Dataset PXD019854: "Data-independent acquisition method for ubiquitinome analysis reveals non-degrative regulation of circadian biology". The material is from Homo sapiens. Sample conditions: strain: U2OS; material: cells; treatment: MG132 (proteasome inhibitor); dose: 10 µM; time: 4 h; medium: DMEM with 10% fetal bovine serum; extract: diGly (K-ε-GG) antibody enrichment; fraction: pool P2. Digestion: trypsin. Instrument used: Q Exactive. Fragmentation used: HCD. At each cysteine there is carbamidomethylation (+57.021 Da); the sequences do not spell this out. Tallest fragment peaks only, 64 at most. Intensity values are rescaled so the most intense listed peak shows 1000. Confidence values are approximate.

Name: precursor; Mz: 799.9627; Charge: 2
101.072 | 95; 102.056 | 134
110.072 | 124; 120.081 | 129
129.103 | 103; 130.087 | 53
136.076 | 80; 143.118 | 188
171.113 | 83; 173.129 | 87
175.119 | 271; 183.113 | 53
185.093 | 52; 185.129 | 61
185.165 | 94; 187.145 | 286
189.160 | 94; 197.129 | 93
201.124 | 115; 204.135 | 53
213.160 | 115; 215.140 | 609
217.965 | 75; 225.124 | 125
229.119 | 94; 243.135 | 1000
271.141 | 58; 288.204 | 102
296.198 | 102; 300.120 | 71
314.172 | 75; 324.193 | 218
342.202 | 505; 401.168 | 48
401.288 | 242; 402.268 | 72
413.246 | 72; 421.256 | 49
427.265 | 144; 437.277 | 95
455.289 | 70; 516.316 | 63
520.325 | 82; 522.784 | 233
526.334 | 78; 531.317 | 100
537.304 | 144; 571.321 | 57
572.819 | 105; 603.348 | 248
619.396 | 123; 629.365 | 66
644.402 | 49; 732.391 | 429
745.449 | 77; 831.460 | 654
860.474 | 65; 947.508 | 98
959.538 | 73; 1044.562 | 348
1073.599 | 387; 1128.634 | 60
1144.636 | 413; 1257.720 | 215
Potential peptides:
#1 ELVLAK[GG]VESDILR (confident)
Molecular formula: C70H123N19O23; Theoretical neutral mass: 1597.9039 Da; Precursor mass error: +4.3 ppm; Explained intensity: 66%; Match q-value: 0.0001; Protein: Maestro heat-like repeat-containing protein family member 1 (MROH1, Q8NDA8); Position in protein: 754-766; Organism: Homo sapiens; Precursor neutral mass: 1597.911 Da; Order not shown by the fragments: E1-L2
Ions assigned: 243.135 (b2); 831.460 (y7); 215.140 (a2); 342.202 (b3); 732.391 (y6); 1144.636 (y9); 1073.599 (y8); 175.119 (y1); 603.348 (y5); 401.288 (y3); 324.193 (b3-H2O); 1257.720 (y10); 427.265 (LAK[GG] internal); 537.304 (y8++); 102.056 (a1); 225.124 (b2-H2O); 201.124 (VE-CO internal); 213.160 (LV internal); 572.819 (y9++); 288.204 (y2); 437.277 (b4-H2O); 185.165 (LV-CO internal); 229.119 (VE internal); 526.334 (VLAK[GG] internal); 455.289 (b4); 629.365 (y10++); 516.316 (y4); 185.129 (LA internal)